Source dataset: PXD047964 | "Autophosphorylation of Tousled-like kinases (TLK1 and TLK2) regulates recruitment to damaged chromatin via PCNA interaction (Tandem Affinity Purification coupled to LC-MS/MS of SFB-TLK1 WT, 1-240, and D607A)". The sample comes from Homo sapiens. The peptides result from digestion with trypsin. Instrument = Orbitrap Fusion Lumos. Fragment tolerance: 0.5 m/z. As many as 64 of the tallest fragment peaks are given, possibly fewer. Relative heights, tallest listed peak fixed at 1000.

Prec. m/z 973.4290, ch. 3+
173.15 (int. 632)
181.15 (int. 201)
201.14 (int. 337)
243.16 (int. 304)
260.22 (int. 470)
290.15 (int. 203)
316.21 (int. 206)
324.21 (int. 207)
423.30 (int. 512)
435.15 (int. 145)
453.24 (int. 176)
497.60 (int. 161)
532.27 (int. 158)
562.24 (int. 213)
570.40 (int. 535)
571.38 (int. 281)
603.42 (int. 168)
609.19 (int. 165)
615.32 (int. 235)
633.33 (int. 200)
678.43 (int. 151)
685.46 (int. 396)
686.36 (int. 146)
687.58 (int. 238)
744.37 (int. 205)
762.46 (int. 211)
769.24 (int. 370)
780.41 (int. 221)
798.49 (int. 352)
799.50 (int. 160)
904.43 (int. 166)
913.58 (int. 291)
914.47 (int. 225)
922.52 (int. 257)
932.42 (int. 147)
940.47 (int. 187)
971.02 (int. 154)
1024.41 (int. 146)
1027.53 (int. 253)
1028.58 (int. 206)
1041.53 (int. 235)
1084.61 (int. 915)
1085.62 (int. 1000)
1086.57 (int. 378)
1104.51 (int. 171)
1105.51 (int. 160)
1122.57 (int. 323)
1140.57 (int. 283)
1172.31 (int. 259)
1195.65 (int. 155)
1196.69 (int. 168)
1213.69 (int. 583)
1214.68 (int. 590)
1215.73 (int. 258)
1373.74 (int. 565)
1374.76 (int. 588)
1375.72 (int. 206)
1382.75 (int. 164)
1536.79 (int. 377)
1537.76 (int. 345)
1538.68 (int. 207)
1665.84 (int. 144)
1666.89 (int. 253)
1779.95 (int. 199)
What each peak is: 260.22 [y2+], 423.30 [y3+], 570.40 [y4+], 685.46 [y5+], 798.49 [y6+], 913.58 [y7+], 1027.53 [y8+], 1084.61 [y9+], 1213.69 [y10+], 1373.74 [y11+], 687.58 [y11++], 1536.79 [y12+], 769.24 [y12++], 1665.84 [y13+], 201.14 [b2+], 316.21 [b3+], 532.27 [b5+], 633.33 [b6+], 780.41 [b7+], 940.47 [b8+], 1041.53 [b9+], 1140.57 [b10+], 1382.75 [b12+], 1195.65 [y10-H2O+], 1196.69 [y10-NH3+], 615.32 [b6-H2O+], 762.46 [b7-H2O+], 922.52 [b8-H2O+], 1122.57 [b10-H2O+], 173.15 [a2+], 686.36 [y5+ iso1], 799.50 [y6+ iso1], 1028.58 [y8+ iso1], 1374.76 [y11+ iso1], 1537.76 [y12+ iso1]
Plausible peptides:
#1 SLDTDTFC(+57.02)TVLEYC(+57.02)EGNDLDFYLK	firm
Molecular formula: C128H188N28O46S2
Theoretical neutral mass: 2917.2674 Da
Cleavages seen: 20 of 23
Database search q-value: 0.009
Source protein: Serine/threonine-protein kinase tousled-like 1 (TLK1, Q9UKI8)
Protein positions: 528-551
Protein's organism: Homo sapiens
Precursor neutral mass: 2917.265 Da
Cleavage: one end was not made by the enzyme
Stretches of unproven order: S1-L2, T4-D5, L23-K24